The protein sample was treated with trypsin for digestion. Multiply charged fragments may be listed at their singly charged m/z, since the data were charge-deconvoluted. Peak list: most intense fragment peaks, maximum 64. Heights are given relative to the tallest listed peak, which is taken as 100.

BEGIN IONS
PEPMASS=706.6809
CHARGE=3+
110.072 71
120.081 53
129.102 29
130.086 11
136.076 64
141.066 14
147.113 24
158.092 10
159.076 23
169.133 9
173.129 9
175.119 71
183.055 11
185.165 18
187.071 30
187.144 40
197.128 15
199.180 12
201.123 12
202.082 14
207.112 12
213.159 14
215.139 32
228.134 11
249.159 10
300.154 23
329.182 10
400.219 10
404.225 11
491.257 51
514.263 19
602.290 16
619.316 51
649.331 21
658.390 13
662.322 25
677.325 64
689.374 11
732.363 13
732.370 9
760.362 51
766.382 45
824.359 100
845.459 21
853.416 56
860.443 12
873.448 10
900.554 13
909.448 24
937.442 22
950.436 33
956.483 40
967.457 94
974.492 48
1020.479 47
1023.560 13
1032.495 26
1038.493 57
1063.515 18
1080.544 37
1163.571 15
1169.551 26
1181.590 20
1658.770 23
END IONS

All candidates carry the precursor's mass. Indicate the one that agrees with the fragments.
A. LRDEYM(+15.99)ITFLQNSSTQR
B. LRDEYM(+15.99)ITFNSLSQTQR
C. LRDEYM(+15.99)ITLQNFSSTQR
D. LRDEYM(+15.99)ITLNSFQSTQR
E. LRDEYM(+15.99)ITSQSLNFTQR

Option: D; peptide: LRDEYM(+15.99)ITLNSFQSTQR.

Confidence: confident, 99%
Ion assignments: 175.12 y1, 404.23 y3, 491.26 y4, 619.32 y5, 766.38 y6, 853.42 y7, 967.46 y8, 1080.54 y9, 1181.59 y10, 514.26 b4, 677.33 b5, 824.36 b6, 937.44 b7, 1038.49 b8, 158.09 y1-NH3, 602.29 y5-NH3, 950.44 y8-NH3, 1063.52 y9-NH3, 1163.57 y10-H2O, 760.36 b6-CH4SO, 873.45 b7-CH4SO, 974.49 b8-CH4SO, 1020.48 b8-H2O, 649.33 a5, 909.45 a7, 187.14 internal IT-CO, 197.13 internal IT-H2O, 202.08 internal NS, 215.14 internal IT, 228.13 internal LN, 329.18 internal TLN, 120.08 F immonium, 136.08 Y immonium